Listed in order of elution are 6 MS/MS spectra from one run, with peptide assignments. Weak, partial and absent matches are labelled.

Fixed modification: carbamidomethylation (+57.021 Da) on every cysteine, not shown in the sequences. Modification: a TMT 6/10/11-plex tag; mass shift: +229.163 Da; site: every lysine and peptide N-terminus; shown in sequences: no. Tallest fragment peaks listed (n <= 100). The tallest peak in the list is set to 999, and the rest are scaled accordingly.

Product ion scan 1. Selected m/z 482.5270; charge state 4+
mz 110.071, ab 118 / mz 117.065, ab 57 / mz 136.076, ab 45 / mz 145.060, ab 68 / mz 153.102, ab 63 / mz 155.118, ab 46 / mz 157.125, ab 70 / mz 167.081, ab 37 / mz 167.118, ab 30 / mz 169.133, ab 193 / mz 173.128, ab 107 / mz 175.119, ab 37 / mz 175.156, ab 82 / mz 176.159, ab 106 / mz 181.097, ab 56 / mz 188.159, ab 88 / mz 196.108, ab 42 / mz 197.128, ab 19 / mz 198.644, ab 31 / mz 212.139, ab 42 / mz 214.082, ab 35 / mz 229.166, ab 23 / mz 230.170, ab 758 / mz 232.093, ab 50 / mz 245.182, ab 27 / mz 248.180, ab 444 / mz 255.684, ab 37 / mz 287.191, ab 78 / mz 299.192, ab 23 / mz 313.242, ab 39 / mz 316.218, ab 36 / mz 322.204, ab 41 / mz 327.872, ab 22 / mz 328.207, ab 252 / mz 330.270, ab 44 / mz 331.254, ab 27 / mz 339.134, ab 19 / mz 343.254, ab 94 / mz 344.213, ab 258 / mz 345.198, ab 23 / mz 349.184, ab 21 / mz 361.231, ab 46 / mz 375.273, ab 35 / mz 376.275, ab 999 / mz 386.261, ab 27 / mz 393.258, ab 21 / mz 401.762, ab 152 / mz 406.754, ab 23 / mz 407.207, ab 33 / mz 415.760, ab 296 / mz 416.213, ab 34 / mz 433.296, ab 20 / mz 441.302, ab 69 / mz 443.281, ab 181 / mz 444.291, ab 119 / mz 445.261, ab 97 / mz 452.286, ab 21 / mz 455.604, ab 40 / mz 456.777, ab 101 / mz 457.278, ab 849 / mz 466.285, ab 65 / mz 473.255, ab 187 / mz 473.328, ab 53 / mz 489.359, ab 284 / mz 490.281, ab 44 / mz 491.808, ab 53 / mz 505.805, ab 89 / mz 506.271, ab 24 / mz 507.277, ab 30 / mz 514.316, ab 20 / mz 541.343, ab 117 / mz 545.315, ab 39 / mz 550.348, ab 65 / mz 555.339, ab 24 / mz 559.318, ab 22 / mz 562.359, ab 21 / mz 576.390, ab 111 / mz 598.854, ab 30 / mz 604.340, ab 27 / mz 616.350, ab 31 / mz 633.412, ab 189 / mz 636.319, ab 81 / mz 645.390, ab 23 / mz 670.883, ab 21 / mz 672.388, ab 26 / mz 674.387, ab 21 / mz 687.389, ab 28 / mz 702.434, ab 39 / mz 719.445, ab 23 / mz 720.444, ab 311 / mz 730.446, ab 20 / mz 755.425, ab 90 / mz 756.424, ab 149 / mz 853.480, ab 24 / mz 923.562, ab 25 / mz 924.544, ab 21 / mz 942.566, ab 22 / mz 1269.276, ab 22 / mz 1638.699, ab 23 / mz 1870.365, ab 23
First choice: GGEKT[+79.9663]PVSGSLK
How sure: high
Molecular formula: C73[13C]12H147N17[15N]3O27P; Explained intensity: 55%
Peak annotations: 117.065 -> internal SG-CO; 145.060 -> internal SG; 169.133 -> internal PV-CO; 197.128 -> internal PV; 214.082 -> internal SGS-H2O; 230.170 -> cleaved tag; 232.093 -> internal SGS; 245.182 -> y2++; 287.191 -> b1+; 316.218 -> a2+; 344.213 -> b2+; 376.275 -> y1+; 406.754 -> b4-H2O++; 415.760 -> b4++; 445.261 -> a3+; 457.278 -> b5-H3PO4++; 473.255 -> b3+; 489.359 -> y2+; 505.805 -> b6-H3PO4++; 506.271 -> b5++; 555.339 -> b7-H3PO4++; 576.390 -> y3+; 598.854 -> b8-H3PO4++; 633.412 -> y4+; 670.883 -> b10-H3PO4++; 702.434 -> y5-H2O+; 720.444 -> y5+

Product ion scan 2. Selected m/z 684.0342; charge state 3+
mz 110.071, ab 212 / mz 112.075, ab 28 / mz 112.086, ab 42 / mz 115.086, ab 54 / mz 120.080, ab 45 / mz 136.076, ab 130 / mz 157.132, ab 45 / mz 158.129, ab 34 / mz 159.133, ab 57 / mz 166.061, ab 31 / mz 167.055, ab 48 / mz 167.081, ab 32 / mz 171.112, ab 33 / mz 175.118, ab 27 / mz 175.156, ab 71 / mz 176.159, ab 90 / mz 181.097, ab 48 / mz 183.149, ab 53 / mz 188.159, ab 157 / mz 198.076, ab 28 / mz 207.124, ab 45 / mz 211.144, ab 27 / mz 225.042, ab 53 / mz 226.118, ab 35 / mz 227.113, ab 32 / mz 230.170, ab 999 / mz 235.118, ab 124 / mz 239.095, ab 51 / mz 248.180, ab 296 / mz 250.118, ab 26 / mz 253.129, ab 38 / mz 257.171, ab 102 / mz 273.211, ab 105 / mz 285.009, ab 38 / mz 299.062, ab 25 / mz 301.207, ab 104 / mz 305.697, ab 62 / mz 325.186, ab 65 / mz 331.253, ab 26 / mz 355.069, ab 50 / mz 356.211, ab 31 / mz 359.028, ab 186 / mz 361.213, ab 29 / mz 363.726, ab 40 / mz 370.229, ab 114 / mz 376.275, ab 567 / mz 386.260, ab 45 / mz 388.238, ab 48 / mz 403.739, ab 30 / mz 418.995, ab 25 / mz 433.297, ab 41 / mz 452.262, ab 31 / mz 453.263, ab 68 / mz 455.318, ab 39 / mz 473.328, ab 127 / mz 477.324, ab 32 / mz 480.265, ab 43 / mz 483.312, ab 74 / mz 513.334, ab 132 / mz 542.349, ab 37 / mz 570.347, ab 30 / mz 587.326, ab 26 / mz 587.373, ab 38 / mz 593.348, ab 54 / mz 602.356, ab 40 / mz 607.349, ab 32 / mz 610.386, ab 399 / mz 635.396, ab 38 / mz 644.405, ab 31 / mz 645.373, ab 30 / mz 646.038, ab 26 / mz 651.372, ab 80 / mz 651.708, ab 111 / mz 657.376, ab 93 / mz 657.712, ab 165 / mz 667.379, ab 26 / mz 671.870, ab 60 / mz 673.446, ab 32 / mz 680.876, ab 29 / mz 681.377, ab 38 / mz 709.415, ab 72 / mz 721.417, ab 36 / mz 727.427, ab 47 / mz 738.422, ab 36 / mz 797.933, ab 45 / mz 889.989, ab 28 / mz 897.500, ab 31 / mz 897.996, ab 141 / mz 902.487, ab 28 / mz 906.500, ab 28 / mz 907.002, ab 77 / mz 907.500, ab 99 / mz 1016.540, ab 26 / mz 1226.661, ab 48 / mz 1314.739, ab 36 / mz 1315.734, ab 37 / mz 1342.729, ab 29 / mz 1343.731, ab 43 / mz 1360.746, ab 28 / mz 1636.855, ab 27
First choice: ASLS[+79.9663]RPLNYEPHK
How sure: medium
Also possible: AS[+79.9663]LSRPLNYEPHK - very low
Same sequence; the site is what is uncertain.
Peak annotations, taking the likeliest candidate: 110.071 -> immonium H; 112.086 -> immonium R-NH3; 136.076 -> immonium Y; 230.170 -> cleaved tag; 257.171 -> y2++; 273.211 -> a1+; 301.207 -> b1+; 305.697 -> y3++; 325.186 -> internal PLN; 361.213 -> y4-H2O++; 363.726 -> b5-H3PO4++; 370.229 -> b2-H2O+; 376.275 -> y1+; 388.238 -> b2+; 473.328 -> a3+; 483.312 -> b3-H2O+; 513.334 -> y2+; 570.347 -> b4-H3PO4+; 607.349 -> b9-H3PO4++; 610.386 -> y3+; 651.372 -> prec-H3PO4+++; 651.708 -> prec-H3PO4+++ isotope; 671.870 -> b10-H3PO4++; 721.417 -> y4-H2O+; 902.487 -> y5+; 1016.540 -> y6+; 1226.661 -> y8+; 1342.729 -> b10-H3PO4+; 1343.731 -> b10-H3PO4+ isotope

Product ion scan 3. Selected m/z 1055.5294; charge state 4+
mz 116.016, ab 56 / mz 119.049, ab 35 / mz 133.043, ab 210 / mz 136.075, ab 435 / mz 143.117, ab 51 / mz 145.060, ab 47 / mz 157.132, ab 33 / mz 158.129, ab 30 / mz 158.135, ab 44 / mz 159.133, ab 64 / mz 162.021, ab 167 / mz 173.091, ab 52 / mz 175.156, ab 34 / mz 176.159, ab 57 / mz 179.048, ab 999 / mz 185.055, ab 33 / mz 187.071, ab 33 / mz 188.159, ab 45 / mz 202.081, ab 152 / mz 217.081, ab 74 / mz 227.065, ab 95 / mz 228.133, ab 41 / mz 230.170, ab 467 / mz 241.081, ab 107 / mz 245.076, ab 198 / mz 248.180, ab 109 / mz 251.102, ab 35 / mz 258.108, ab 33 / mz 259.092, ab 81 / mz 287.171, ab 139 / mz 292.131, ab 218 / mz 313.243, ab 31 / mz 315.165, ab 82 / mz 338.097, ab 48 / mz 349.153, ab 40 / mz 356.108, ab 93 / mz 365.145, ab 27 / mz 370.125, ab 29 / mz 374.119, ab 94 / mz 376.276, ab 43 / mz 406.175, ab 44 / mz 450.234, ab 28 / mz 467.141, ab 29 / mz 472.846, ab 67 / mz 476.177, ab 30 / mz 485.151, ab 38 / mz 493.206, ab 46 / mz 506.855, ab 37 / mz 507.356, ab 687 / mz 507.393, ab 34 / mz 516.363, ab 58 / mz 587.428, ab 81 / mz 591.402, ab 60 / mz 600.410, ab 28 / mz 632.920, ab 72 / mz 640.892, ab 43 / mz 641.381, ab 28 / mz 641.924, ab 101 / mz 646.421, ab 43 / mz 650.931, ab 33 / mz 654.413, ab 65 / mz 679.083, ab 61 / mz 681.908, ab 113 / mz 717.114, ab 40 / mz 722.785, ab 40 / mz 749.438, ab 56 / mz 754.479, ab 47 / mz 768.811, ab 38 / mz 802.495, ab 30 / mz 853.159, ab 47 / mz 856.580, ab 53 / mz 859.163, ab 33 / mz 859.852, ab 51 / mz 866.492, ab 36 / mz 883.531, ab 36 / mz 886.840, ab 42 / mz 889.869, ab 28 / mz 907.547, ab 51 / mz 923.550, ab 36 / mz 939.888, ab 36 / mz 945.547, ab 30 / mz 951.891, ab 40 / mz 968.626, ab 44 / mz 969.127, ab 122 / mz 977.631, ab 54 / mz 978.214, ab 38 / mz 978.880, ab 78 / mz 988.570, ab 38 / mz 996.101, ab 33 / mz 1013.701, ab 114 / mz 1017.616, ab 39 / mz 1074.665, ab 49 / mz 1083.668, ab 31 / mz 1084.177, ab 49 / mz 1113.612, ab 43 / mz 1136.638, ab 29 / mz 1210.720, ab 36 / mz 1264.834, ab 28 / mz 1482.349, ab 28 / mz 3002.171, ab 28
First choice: KKS[+79.9663]PATPQAKPDGVTATAADEEEDEYSGGLC
How sure: fairly high
Molecular formula: C166[13C]16H293N40[15N]4O65PS; Explained intensity: 66%
Peak annotations: 133.043 -> immonium C(cam); 136.075 -> immonium Y; 145.060 -> internal SG; 173.091 -> internal AT; 179.048 -> y1+; 187.071 -> internal AD; 202.081 -> internal SGG; 217.081 -> internal DE-CO; 227.065 -> internal DE-H2O; 228.133 -> internal GGL; 230.170 -> cleaved tag; 241.081 -> internal EE-H2O; 245.076 -> internal DE; 251.102 -> internal YS; 258.108 -> internal AAD; 259.092 -> internal EE; 292.131 -> y2+; 315.165 -> internal ATAA; 349.153 -> y3+; 356.108 -> internal DEE-H2O; 365.145 -> internal YSGG; 374.119 -> internal DEE; 406.175 -> y4+; 472.846 -> b2++; 493.206 -> y5+; 507.356 -> b3-H3PO4++; 587.428 -> b1+; 591.402 -> b5-H3PO4++; 641.381 -> internal AKPD; 641.924 -> b6-H3PO4++; 654.413 -> internal PQAK; 681.908 -> b6-H2O++; 749.438 -> b12+++; 754.479 -> b8-H3PO4++; 866.492 -> internal PQAKPD; 968.626 -> b10-H3PO4++; 978.214 -> b20+++; 1013.701 -> b3-H3PO4+; 1017.616 -> b10++; 1074.665 -> b12-H3PO4++; 1482.349 -> b21-H3PO4++

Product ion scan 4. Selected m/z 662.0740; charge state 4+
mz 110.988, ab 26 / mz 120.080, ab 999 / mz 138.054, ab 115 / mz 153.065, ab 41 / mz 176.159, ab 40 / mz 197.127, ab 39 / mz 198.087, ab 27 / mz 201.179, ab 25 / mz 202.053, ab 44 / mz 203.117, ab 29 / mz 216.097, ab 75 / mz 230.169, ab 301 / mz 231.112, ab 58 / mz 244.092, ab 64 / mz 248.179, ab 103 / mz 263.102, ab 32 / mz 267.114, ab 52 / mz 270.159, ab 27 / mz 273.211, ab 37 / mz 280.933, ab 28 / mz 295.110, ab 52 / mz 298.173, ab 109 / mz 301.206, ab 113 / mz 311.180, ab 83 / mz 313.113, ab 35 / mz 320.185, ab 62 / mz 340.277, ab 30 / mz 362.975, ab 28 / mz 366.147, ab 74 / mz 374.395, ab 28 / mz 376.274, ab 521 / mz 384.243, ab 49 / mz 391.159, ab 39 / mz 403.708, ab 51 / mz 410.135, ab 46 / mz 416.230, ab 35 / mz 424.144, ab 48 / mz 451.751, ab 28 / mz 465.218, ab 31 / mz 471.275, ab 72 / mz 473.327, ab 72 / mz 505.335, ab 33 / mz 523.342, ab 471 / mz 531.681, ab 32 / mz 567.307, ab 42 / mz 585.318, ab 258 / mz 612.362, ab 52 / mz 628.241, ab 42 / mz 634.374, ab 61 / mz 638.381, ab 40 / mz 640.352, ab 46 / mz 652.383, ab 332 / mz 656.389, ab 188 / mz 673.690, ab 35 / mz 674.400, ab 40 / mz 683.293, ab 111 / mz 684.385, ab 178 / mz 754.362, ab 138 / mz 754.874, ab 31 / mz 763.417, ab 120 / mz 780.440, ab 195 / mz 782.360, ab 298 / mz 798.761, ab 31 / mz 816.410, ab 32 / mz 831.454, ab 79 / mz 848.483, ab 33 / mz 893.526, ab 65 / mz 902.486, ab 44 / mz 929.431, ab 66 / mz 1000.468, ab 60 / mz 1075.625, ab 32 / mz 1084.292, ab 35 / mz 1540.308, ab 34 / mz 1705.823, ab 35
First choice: AT[+79.9663]SNVFAM[+15.9949]FDQSQIQEFK
How sure: medium
Also possible: ATS[+79.9663]NVFAM[+15.9949]FDQSQIQEFK - very low
Same sequence; the site is what is uncertain.
Peak annotations, taking the likeliest candidate: 120.080 -> immonium F; 198.087 -> internal QS-H2O; 216.097 -> internal QS; 230.169 -> cleaved tag; 244.092 -> internal DQ; 263.102 -> internal FD; 267.114 -> internal M[+15.9949]F-CO; 273.211 -> a1+; 295.110 -> internal M[+15.9949]F; 301.206 -> b1+; 366.147 -> internal FAM[+15.9949]; 376.274 -> y1+; 384.243 -> b2-H3PO4+; 391.159 -> internal FDQ; 410.135 -> internal M[+15.9949]FD; 465.218 -> internal VFAM[+15.9949]; 471.275 -> b3-H3PO4+; 523.342 -> y2+; 585.318 -> b4-H3PO4+; 634.374 -> y3-H2O+; 652.383 -> y3+; 683.293 -> b4+; 684.385 -> b5-H3PO4+; 754.362 -> a5+; 763.417 -> y4-NH3+; 780.440 -> y4+; 782.360 -> b5+; 831.454 -> b6-H3PO4+; 893.526 -> y5+; 902.486 -> b7-H3PO4+; 929.431 -> b6+; 1000.468 -> b7+

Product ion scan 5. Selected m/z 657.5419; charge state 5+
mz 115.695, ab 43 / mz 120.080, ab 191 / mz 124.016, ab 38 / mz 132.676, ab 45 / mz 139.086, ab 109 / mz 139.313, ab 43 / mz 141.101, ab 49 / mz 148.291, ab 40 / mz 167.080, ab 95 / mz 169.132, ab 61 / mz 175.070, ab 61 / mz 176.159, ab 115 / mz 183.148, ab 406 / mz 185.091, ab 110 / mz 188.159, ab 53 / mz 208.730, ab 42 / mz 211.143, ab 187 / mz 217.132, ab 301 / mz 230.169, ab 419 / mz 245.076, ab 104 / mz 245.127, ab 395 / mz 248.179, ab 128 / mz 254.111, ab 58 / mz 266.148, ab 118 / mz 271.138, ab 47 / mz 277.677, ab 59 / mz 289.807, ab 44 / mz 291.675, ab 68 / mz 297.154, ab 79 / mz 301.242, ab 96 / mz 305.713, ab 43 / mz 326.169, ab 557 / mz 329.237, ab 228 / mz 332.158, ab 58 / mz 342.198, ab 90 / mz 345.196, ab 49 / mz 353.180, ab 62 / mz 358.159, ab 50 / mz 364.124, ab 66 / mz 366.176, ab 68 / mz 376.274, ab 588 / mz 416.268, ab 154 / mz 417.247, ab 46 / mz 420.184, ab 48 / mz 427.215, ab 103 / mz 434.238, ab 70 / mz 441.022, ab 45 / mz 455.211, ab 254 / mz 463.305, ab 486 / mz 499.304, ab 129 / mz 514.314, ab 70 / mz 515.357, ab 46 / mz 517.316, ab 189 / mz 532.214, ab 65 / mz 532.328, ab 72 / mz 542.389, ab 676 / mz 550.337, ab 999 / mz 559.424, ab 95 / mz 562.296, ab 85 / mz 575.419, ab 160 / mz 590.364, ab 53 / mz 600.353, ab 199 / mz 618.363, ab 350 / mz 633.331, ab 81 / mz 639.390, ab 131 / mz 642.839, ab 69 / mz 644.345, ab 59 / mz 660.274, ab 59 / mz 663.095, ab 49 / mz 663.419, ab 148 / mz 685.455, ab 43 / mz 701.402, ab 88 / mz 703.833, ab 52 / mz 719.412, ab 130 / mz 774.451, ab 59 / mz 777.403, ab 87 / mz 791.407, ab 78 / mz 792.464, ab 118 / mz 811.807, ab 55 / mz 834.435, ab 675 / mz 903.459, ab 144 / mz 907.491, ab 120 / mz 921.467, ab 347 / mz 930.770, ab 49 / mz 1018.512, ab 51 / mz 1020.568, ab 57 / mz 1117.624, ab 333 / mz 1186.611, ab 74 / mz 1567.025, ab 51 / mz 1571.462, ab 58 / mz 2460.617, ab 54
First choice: VSTTTDSPVS[+79.9663]PAQAASPFIPLDELSSK
How sure: fairly high
Also possible: VSTTTDSPVSPAQAAS[+79.9663]PFIPLDELSSK - very low
Same sequence; the site is what is uncertain.
Molecular formula: C136[13C]8H234N31[15N]2O51P; Explained intensity: 71%
Peak annotations, taking the likeliest candidate: 120.080 -> immonium F; 167.080 -> internal SP-H2O; 175.070 -> internal SS; 183.148 -> internal IP-CO; 185.091 -> internal SP; 211.143 -> internal IP; 217.132 -> internal PF-CO; 230.169 -> cleaved tag; 245.076 -> internal DE; 245.127 -> internal PF; 271.138 -> internal AQA; 297.154 -> internal PAQ; 301.242 -> a1+; 326.169 -> internal PLD; 329.237 -> b1+; 332.158 -> internal SPF; 358.159 -> internal LDE; 364.124 -> internal PVS[+79.9663]; 376.274 -> y1+; 416.268 -> b2+; 455.211 -> internal PLDE; 463.305 -> y2+; 499.304 -> b3-H2O+; 517.316 -> b3+; 532.214 -> internal PVS[+79.9663]PA; 532.328 -> y3-H2O+; 550.337 -> y3+; 590.364 -> a4+; 600.353 -> b4-H2O+; 618.363 -> b4+; 660.274 -> internal PVS[+79.9663]PAQ; 663.419 -> y4+; 701.402 -> b5-H2O+; 719.412 -> b5+; 774.451 -> y5-H2O+; 792.464 -> y5+; 834.435 -> b6+; 903.459 -> b7-H2O+; 907.491 -> y6+; 921.467 -> b7+; 1018.512 -> b8+; 1020.568 -> y7+; 1117.624 -> y8+; 1186.611 -> b10-H3PO4+

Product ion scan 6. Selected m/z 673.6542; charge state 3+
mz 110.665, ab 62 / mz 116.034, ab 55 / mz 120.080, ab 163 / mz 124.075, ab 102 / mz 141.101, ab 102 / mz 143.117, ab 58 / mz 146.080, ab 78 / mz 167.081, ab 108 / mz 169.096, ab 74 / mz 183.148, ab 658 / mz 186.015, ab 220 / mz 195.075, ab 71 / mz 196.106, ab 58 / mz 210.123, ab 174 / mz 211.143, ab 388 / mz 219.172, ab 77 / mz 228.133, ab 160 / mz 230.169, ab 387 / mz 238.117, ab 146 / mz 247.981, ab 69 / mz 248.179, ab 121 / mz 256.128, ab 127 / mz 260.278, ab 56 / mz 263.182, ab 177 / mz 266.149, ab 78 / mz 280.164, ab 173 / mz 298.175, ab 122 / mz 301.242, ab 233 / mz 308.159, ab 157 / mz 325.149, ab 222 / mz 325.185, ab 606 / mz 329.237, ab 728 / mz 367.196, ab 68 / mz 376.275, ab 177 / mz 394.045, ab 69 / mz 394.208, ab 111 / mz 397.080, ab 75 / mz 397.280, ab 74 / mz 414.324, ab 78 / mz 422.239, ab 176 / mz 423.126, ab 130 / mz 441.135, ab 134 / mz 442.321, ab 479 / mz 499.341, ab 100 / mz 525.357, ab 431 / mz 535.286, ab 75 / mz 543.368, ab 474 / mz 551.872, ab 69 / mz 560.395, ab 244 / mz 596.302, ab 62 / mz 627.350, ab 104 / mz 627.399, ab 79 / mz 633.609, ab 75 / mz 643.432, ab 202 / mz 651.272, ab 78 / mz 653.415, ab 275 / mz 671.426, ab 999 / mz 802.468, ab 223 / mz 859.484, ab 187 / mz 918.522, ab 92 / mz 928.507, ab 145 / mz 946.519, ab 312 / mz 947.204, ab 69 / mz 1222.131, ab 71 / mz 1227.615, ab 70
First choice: VLTQMGSPLNPIS[+79.9663]SVS[+79.9663]
How sure: low
Also possible: VLTQMGSPLNPISS[+79.9663]VS[+79.9663] - very low; VLTQMGSPLNPIS[+79.9663]S[+79.9663]VS - very low
Same sequence; the site is what is uncertain.
Peak annotations, taking the likeliest candidate: 183.148 -> internal PL-CO; 186.015 -> y1+; 211.143 -> internal PL; 228.133 -> internal LN; 230.169 -> cleaved tag; 280.164 -> internal SPL-H2O; 298.175 -> internal SPL; 301.242 -> a1+; 325.185 -> internal PLN; 329.237 -> b1+; 414.324 -> a2+; 422.239 -> internal PLNP; 441.135 -> y4-H3PO4+; 442.321 -> b2+; 525.357 -> b3-H2O+; 543.368 -> b3+; 643.432 -> a4+; 651.272 -> y6-H3PO4+; 653.415 -> b4-H2O+; 671.426 -> b4+; 802.468 -> b5+; 859.484 -> b6+; 918.522 -> a7+; 928.507 -> b7-H2O+; 946.519 -> b7+

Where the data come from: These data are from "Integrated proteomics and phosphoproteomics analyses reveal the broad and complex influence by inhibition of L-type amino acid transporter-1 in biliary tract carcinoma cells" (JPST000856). The sample was sourced from Homo sapiens. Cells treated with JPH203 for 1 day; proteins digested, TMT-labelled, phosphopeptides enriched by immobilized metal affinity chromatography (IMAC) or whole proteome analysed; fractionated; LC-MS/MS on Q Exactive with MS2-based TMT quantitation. Sample conditions: strain: KKU-213; material: biliary tract cancer cells; extract: IMAC phosphopeptide enrichment. Protease used: trypsin. The mass spectrometer was Q Exactive.